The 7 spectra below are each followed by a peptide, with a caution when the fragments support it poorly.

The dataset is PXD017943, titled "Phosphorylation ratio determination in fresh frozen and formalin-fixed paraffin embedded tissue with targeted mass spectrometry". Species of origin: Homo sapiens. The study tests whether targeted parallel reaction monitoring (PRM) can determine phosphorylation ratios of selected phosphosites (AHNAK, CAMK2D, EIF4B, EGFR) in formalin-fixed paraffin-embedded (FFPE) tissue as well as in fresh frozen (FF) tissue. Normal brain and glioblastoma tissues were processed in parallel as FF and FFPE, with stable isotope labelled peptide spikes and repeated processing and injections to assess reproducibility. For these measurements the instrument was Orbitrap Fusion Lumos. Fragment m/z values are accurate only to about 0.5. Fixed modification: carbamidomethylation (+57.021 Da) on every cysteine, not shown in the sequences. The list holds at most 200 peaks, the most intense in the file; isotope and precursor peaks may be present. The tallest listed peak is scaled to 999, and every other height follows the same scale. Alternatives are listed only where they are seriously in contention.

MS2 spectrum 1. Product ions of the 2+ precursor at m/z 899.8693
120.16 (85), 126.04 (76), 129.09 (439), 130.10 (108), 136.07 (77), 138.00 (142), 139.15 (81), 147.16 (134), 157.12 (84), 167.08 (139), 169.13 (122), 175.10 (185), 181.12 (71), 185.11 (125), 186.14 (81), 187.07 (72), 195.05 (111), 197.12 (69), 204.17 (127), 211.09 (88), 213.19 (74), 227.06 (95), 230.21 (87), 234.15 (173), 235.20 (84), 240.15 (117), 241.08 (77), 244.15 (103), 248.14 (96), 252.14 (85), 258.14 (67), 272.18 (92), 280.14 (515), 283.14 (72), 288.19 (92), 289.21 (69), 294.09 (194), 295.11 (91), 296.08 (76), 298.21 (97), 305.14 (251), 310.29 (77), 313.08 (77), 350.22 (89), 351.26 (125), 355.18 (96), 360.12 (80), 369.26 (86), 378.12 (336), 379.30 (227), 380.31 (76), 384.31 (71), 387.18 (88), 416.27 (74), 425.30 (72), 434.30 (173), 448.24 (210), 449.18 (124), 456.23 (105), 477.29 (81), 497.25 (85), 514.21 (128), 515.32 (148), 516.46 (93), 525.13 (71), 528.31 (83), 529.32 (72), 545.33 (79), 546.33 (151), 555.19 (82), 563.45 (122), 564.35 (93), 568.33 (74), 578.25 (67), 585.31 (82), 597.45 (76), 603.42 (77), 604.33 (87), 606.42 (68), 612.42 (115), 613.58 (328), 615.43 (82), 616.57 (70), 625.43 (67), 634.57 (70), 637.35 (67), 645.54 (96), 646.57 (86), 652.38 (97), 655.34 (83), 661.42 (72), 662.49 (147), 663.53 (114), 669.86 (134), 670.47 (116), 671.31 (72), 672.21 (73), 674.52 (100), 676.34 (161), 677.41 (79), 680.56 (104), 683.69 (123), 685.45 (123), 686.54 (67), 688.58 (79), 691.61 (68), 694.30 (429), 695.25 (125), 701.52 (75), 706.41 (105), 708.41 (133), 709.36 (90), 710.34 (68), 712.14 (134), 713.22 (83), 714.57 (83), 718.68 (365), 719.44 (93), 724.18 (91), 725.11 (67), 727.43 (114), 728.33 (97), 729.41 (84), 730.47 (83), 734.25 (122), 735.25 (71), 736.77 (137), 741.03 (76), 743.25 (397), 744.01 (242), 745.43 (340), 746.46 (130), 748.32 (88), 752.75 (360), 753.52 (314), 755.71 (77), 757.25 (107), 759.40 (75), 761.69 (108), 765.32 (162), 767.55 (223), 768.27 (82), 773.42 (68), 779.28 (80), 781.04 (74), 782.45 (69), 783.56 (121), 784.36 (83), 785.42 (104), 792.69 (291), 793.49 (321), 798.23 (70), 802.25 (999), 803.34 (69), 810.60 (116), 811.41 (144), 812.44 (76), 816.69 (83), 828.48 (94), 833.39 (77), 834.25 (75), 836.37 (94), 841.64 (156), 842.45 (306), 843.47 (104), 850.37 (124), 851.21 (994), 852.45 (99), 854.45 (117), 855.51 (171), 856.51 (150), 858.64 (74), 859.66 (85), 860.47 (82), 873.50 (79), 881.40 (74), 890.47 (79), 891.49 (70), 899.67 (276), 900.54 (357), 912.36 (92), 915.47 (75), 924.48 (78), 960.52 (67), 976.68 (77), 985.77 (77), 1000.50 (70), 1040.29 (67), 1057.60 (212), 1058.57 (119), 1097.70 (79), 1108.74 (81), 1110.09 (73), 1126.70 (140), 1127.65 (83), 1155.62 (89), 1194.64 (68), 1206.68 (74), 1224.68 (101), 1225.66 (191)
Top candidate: S[Phospho]PLVS[Phospho]PSKS[Phospho]LEEGTK
P(correct): 90%
Competing matches: S[Phospho]PLVS[Phospho]PS[Phospho]KSLEEGTK [5%]
Elemental formula: C67H118N17O34P3 | Source protein: Beta-adducin (ADD2, P35612)
Identified fragments (first sequence):
- y1-H2O, 129.09
- y1, 147.16
- b2-H3PO4, 167.08
- y2, 248.14
- b3-H3PO4, 280.14
- y3, 305.14
- a3, 350.22
- b3-H2O, 360.12
- b3, 378.12
- y4-H2O, 416.27
- y4, 434.30
- b4, 477.29
- y5-H2O, 545.33
- b5-H3PO4 or y5-NH3, 546.33
- y5, 563.45
- y6, 676.34
- y6 iso1, 677.41
- y7-H3PO4, 745.43
- y7-H3PO4 iso1, 746.46
- parent-H3PO4²⁺, 851.21
- y8-H3PO4, 873.50
- y9-H3PO4, 960.52
- y10-H3PO4, 1057.60
- y10, 1155.62

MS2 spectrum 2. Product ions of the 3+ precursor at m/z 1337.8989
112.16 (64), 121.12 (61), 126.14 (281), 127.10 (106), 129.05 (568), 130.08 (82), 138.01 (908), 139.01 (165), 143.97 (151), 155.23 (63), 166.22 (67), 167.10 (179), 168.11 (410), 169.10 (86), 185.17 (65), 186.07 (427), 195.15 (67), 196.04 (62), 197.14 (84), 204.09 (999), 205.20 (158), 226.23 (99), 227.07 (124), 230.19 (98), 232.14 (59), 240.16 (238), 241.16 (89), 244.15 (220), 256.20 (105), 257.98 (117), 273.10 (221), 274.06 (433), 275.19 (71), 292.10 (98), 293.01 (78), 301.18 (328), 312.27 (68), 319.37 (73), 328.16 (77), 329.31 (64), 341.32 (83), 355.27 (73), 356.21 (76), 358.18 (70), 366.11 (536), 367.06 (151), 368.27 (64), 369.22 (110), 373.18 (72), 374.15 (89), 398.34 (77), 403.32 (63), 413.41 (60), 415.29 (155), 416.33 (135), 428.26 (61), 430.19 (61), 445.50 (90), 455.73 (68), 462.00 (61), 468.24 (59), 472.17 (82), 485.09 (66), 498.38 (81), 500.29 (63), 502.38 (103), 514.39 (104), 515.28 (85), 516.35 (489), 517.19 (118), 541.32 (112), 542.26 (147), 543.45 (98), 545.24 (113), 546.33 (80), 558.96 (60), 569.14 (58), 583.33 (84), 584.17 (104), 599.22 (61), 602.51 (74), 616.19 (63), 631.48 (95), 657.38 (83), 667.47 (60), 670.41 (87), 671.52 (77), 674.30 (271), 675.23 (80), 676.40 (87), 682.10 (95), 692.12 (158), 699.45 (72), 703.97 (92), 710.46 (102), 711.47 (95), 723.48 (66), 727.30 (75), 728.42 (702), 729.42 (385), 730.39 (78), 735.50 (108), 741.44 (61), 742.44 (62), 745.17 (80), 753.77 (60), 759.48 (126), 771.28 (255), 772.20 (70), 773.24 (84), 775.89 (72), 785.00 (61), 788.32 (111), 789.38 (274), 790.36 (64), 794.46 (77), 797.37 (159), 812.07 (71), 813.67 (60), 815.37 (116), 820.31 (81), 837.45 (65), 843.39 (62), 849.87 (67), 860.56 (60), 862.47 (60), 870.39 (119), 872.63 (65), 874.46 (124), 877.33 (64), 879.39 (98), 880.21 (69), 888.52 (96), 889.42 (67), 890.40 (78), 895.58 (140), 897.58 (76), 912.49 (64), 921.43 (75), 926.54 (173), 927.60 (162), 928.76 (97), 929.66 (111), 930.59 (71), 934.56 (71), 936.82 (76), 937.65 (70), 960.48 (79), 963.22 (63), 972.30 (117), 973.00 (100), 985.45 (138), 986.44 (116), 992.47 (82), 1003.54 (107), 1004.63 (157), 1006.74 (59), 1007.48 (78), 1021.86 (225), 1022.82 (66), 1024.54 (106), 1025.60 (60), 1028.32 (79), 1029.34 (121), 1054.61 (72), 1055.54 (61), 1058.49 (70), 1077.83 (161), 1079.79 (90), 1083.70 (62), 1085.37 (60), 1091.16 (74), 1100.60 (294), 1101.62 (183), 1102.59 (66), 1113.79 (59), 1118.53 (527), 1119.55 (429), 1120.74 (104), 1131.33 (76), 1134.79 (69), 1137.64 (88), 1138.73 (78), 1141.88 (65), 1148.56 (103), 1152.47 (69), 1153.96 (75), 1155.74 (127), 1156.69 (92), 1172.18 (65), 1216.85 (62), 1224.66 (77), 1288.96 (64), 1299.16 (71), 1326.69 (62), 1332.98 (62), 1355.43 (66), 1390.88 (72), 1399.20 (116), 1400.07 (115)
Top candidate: EDEKGDDVDDPENQNSALADTDASGGLTKES[Phospho]PDTNGPK
P(correct): 90%
Competing matches: -
Elemental formula: C157H248N45O76P | Source protein: A-kinase anchor protein 12 (AKAP12, Q02952)
Identified fragments:
- y2-H2O, 226.23
- y2, 244.15
- y3, 301.18
- b3-H2O, 356.21
- b3, 374.15
- y4, 415.29
- b9²⁺ or b4, 502.38
- y5, 516.35
- y5 iso1, 517.19
- b5-H2O, 541.32
- b5-NH3, 542.26
- y6, 631.48
- b6, 674.30
- b6 iso1, 675.23
- y7, 728.42
- y7 iso1, 729.42
- b7, 789.38
- b7 iso1, 790.36
- y8-H3PO4, 797.37
- b8-H2O, 870.39
- y9-H3PO4, 926.54
- y19²⁺ or b9-H2O, 985.45
- b9, 1003.54
- y9, 1024.54
- y9 iso1, 1025.60
- y10-H3PO4, 1054.61
- y21²⁺, 1077.83
- b20²⁺, 1079.79
- b10, 1118.53
- b10 iso1, 1119.55
- y10, 1152.47
- y27²⁺, 1399.20

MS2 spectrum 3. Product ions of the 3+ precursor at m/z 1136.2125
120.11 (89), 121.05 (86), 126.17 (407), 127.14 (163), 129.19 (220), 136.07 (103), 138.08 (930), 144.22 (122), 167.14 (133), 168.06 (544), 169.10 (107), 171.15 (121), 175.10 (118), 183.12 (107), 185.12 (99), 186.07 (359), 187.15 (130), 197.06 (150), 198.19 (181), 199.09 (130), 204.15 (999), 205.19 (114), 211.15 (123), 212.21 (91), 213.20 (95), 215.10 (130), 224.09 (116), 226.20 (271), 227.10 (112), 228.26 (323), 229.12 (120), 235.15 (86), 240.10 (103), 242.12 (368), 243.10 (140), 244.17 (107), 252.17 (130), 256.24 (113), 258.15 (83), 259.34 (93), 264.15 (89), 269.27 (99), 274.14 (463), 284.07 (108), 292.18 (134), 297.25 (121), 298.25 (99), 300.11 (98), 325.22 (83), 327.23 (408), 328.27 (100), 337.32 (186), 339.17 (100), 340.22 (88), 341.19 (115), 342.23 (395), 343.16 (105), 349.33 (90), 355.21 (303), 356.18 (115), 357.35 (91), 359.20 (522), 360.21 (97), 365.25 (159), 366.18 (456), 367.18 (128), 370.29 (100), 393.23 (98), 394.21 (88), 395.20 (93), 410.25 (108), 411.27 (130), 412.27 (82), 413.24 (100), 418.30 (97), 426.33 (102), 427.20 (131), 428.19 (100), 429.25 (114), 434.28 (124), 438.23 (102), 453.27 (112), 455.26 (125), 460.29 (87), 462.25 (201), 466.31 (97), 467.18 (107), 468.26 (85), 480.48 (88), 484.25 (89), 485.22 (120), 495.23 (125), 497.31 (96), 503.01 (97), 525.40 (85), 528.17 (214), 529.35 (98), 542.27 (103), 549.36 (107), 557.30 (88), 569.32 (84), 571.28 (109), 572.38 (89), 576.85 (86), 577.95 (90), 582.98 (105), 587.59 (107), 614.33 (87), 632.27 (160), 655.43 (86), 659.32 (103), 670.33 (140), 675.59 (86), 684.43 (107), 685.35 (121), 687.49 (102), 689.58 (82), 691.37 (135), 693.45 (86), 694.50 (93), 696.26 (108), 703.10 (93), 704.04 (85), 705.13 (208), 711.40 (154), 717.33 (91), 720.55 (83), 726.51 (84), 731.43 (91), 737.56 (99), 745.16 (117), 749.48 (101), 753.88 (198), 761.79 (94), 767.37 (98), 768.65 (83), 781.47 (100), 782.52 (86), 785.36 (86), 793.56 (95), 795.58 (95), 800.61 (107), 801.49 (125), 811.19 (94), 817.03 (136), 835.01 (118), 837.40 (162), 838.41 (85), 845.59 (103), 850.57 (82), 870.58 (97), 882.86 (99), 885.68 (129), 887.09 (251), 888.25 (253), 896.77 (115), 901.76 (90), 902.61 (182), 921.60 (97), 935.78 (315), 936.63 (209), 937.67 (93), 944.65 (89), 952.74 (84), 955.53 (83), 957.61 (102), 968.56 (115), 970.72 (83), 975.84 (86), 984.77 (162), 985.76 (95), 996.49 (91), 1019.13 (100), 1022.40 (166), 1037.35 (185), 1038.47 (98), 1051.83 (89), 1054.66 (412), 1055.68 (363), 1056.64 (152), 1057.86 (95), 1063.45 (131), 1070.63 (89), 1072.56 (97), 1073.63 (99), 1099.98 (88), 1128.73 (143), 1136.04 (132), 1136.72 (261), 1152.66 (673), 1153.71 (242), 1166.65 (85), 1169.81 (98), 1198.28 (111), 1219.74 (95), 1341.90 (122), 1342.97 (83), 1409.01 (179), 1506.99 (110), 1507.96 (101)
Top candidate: LNNLS[Phospho]PAPHLASGSPPPGLPSGLPSGLQSGS[Phospho]PSR
P(correct): 30%
Competing matches: LNNLSPAPHLASGS[Phospho]PPPGLPSGLPSGLQSGS[Phospho]PSR [25%]; LNNLSPAPHLAS[Phospho]GSPPPGLPSGLPSGLQSGS[Phospho]PSR [15%]; LNNLS[Phospho]PAPHLASGSPPPGLPSGLPSGLQS[Phospho]GSPSR [10%]
Identified fragments (first sequence):
- y1, 175.10
- b2, 228.26
- b3, 342.23
- y3, 359.20
- y3 iso1, 360.21
- b4, 455.26
- y6, 670.33
- y20-H3PO4²⁺ or y19²⁺, 935.78
- y10-H3PO4, 957.61
- y9, 968.56
- y20²⁺, 984.77
- y11-H3PO4, 1054.66
- y11, 1152.66
- y11 iso1, 1153.71

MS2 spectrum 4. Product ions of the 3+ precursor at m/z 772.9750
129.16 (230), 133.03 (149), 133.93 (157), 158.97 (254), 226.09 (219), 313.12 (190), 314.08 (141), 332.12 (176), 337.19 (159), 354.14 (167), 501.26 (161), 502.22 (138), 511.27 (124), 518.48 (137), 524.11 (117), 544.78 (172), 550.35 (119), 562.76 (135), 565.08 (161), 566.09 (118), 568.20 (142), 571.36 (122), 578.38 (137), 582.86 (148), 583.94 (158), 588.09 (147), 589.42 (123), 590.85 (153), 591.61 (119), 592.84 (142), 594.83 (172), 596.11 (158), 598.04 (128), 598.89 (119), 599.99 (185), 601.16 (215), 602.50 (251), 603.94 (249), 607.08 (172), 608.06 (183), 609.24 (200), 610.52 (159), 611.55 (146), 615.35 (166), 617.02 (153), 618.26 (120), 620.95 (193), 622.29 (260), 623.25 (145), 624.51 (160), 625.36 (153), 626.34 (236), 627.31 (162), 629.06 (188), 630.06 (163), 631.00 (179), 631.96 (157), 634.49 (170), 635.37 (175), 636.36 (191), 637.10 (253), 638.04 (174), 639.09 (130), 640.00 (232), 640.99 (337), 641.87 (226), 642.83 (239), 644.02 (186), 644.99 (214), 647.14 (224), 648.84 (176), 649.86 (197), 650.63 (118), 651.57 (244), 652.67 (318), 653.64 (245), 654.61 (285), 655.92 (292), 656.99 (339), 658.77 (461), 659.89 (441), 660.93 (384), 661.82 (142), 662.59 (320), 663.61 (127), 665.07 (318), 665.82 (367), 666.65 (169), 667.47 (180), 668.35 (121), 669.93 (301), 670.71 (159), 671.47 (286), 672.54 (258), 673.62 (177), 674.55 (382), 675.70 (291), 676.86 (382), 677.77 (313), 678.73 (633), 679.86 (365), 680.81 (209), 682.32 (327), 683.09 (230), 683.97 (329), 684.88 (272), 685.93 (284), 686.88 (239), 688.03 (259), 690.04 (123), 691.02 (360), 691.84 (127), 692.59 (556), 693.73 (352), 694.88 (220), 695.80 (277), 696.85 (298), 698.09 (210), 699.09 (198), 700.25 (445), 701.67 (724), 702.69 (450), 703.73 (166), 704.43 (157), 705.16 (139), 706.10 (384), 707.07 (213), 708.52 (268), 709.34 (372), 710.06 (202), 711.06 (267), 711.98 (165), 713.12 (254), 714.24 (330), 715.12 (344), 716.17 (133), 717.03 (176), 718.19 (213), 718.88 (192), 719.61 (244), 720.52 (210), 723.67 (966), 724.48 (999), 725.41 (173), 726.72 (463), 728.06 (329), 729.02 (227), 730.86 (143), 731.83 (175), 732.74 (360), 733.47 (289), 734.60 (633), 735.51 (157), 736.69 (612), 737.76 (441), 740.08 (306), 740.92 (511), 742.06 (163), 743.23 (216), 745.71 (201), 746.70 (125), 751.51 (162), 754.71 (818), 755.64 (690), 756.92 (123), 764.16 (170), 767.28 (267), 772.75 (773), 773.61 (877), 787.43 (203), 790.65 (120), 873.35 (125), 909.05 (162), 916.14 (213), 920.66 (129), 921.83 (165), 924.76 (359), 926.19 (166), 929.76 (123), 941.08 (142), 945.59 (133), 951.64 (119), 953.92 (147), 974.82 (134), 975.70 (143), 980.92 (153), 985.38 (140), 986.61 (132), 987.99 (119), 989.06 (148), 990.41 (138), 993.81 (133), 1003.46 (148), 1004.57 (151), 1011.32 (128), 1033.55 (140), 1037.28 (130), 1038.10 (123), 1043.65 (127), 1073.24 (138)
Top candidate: ENQS[Phospho]EGKGSDSDSEGDNPEKK
P(correct): 40%
Competing matches: ENQSEGKGSDSDS[Phospho]EGDNPEKK [30%]; ENQSEGKGSDS[Phospho]DSEGDNPEKK [10%]; ENQSEGKGS[Phospho]DSDSEGDNPEKK [10%]
Source protein: Vacuolar protein sorting-associated protein 4A (VPS4A, Q9UN37)
Identified fragments (first sequence):
- y4, 501.26
- y5, 615.35
- b13²⁺, 701.67
- y13²⁺, 704.43
- y14²⁺, 732.74
- y7, 787.43
- y9, 1003.46

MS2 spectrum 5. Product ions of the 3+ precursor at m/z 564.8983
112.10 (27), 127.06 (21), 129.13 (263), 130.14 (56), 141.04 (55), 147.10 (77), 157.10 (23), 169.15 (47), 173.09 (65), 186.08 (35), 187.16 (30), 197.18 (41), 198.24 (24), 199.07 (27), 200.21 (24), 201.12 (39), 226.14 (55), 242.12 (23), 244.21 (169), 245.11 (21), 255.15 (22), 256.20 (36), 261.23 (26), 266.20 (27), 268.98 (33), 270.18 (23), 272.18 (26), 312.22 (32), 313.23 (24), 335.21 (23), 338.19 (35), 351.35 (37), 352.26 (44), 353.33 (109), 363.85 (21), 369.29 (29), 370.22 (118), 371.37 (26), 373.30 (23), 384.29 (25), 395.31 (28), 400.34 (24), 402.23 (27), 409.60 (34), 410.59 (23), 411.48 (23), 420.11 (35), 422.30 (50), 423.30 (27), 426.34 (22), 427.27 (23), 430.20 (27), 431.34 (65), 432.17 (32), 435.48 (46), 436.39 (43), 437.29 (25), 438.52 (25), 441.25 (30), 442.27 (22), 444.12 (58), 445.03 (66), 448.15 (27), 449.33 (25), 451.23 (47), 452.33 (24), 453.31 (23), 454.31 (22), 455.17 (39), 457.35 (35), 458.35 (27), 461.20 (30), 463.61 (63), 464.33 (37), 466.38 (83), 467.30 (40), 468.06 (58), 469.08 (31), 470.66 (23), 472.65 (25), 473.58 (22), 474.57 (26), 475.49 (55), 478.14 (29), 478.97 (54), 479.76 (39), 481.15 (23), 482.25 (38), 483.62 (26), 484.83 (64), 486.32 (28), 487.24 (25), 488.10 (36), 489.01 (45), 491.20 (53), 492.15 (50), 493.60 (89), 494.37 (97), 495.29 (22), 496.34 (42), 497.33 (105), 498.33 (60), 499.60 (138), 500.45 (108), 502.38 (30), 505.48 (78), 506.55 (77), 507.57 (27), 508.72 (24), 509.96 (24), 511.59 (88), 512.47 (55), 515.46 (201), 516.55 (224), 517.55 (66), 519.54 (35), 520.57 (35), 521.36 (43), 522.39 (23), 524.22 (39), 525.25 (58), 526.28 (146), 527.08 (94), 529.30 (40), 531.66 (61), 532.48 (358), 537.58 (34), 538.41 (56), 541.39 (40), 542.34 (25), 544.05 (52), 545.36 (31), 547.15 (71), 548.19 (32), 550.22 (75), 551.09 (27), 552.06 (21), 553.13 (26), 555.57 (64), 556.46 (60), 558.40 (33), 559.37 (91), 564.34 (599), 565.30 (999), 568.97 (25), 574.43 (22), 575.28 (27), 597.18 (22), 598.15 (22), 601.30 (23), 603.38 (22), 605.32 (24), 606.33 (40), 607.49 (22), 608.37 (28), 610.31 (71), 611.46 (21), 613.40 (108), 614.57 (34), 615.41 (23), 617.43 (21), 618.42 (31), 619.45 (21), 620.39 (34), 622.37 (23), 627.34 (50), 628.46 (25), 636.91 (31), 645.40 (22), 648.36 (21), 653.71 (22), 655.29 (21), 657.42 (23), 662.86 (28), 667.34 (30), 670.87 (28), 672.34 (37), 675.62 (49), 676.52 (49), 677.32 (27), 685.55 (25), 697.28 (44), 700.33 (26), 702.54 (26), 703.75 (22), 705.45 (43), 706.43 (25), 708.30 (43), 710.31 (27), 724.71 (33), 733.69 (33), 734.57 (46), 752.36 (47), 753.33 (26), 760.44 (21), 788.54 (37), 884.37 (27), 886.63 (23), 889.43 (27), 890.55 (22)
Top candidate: KGT[Phospho]TPPRS[Phospho]PEAS[Phospho]PK
P(correct): 70%
Competing matches: KGTT[Phospho]PPRS[Phospho]PEAS[Phospho]PK [25%]
Source protein: Junctophilin-1 (JPH1, Q9HDC5)
Identified fragments (first sequence):
- y1-H2O, 129.13
- y1, 147.10
- b2, 186.08
- y2, 244.21
- b4-H3PO4, 370.22
- b4-H3PO4 iso1, 371.37
- y4-H3PO4, 384.29
- y4, 482.25
- parent-H3PO4³⁺, 532.48
- b10²⁺, 606.33
- y6-H3PO4, 610.31
- y6-H3PO4 iso1, 611.46
- y10²⁺, 613.40
- y6, 708.30

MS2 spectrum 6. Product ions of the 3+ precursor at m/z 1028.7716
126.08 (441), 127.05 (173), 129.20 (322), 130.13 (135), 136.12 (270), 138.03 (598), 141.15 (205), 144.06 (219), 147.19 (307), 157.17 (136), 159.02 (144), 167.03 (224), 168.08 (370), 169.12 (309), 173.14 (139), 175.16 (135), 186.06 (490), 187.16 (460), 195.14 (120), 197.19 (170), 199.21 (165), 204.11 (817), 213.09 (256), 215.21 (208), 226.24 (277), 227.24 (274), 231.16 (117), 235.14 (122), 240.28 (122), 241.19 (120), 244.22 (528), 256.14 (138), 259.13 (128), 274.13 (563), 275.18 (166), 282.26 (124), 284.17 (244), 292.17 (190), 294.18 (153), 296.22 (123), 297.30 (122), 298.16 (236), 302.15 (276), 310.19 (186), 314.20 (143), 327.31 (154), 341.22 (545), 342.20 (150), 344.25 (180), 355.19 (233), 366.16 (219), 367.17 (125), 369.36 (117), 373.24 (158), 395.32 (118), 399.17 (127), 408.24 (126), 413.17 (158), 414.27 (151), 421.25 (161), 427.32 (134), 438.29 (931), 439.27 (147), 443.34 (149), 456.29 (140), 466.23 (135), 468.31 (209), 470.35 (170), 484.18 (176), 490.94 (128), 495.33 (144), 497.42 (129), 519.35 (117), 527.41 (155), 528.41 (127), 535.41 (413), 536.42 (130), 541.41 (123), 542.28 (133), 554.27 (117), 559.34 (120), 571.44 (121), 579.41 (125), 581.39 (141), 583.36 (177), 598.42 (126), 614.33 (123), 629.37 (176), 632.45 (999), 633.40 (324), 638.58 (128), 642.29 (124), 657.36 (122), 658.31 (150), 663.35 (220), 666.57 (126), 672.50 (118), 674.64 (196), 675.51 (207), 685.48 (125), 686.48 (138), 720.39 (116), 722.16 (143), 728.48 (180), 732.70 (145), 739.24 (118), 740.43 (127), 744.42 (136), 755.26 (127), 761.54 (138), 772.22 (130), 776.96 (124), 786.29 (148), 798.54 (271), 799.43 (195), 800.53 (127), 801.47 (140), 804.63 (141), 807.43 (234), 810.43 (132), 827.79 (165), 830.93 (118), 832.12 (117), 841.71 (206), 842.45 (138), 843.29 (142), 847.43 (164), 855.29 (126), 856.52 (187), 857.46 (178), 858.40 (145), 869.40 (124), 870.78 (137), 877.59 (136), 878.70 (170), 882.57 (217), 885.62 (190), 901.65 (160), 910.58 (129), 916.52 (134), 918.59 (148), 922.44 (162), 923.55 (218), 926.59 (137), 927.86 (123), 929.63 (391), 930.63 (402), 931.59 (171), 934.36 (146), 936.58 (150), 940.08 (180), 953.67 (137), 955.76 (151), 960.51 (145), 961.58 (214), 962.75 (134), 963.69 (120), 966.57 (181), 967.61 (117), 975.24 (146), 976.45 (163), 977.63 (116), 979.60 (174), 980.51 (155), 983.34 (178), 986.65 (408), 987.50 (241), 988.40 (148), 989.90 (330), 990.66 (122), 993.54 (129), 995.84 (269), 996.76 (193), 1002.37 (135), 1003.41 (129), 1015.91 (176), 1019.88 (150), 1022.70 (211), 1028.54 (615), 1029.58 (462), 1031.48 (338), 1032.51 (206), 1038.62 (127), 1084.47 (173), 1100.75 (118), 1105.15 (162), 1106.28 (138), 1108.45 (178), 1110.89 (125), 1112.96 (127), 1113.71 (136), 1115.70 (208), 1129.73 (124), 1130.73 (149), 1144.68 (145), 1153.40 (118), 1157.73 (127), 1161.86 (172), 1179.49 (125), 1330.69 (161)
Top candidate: ADDFPVRDDPSDVT[Phospho]DEDEGPAEPPPPPK
P(correct): 55%
Competing matches: ADDFPVRDDPS[Phospho]DVTDEDEGPAEPPPPPK [45%]
Source protein: Rab-like protein 6 (RABL6, Q3YEC7)
Identified fragments (first sequence):
- y1-H2O, 129.20
- y1, 147.19
- y2-H2O, 226.24
- y2, 244.22
- a3, 274.13
- b3-H2O, 284.17
- b3, 302.15
- y3, 341.22
- y4, 438.29
- y4 iso1, 439.27
- y5, 535.41
- y5 iso1, 536.42
- y6, 632.45
- y6 iso1, 633.40
- y7, 761.54
- b7, 801.47
- b8, 916.52
- y9, 929.63
- y10, 986.65
- y10 iso1, 987.50
- b9, 1031.48
- b9 iso1, 1032.51
- y11, 1115.70
- b12, 1330.69

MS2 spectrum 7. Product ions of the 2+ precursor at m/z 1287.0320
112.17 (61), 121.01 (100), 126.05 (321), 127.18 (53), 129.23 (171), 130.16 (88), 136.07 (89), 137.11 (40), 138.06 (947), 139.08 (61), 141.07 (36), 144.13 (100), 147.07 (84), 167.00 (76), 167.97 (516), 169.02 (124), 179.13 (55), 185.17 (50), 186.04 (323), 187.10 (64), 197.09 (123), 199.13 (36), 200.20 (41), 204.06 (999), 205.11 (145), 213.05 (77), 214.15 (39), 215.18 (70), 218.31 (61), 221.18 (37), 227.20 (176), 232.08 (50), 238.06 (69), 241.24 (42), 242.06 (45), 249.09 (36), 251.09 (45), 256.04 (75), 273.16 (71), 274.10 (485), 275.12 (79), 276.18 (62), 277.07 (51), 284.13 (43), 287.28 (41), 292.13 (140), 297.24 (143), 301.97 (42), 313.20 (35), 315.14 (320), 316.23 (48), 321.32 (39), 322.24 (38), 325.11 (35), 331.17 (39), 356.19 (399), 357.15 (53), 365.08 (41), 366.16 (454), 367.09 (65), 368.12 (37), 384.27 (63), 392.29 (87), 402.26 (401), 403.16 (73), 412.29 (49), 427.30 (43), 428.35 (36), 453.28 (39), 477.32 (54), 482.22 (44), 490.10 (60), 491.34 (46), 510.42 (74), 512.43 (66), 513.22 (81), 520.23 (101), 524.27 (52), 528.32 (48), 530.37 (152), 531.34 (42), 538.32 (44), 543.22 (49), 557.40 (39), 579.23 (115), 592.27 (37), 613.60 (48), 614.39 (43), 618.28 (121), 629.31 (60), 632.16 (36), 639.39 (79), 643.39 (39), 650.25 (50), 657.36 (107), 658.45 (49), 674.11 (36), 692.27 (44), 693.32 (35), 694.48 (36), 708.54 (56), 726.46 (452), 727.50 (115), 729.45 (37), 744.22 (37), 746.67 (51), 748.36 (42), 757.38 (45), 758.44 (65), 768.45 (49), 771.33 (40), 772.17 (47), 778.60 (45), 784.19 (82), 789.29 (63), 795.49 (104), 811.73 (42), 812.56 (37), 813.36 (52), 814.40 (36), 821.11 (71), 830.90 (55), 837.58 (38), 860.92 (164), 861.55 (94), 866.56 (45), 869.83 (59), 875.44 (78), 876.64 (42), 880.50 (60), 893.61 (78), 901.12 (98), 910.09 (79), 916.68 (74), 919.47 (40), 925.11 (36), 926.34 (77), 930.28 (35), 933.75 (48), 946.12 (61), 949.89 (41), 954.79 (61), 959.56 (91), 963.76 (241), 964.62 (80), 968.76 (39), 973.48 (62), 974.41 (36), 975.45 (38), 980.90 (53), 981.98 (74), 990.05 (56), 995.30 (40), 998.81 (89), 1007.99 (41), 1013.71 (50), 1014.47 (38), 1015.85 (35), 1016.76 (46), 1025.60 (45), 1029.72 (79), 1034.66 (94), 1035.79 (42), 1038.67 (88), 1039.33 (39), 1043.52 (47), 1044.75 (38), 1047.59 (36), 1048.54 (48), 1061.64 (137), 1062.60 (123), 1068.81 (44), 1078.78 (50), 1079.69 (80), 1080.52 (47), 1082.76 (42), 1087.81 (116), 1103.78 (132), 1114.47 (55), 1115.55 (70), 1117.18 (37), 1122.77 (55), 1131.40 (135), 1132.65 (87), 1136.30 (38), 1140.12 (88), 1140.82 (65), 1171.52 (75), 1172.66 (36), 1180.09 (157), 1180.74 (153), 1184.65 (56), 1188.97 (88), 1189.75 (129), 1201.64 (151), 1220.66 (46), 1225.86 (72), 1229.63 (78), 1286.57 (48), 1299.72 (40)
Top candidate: ETAPEEPGS[Phospho]PAKS[Phospho]APAS[Phospho]PVQSPAK
P(correct): 85%
Competing matches: ET[Phospho]APEEPGSPAKS[Phospho]APAS[Phospho]PVQSPAK [10%]
Elemental formula: C100H164N27O46P3 | Source protein: Beta-adducin (ADD2, P35612)
Identified fragments (first sequence):
- y1-H2O, 129.23
- y1, 147.07
- y2-H2O, 200.20
- a3, 274.10
- b3-H2O, 284.13
- y3-H2O, 297.24
- y3, 315.14
- y4-H2O, 384.27
- y4, 402.26
- y4 iso1, 403.16
- y5-NH3, 513.22
- b5, 528.32
- y5, 530.37
- y5 iso1, 531.34
- b6-H2O, 639.39
- b6, 657.36
- b6 iso1, 658.45
- y7, 726.46
- y7 iso1, 727.50
- y8-H3PO4, 795.49
- y17-H3PO4²⁺, 861.55
- y9-H3PO4, 866.56
- b9-H3PO4, 880.50
- y11-H3PO4, 1034.66
- y11-H3PO4 iso1, 1035.79
- y10-H2O, 1043.52
- b11-H3PO4, 1048.54
- y10, 1061.64
- y11-NH3, 1115.55
- y11, 1132.65
- y12-H3PO4, 1201.64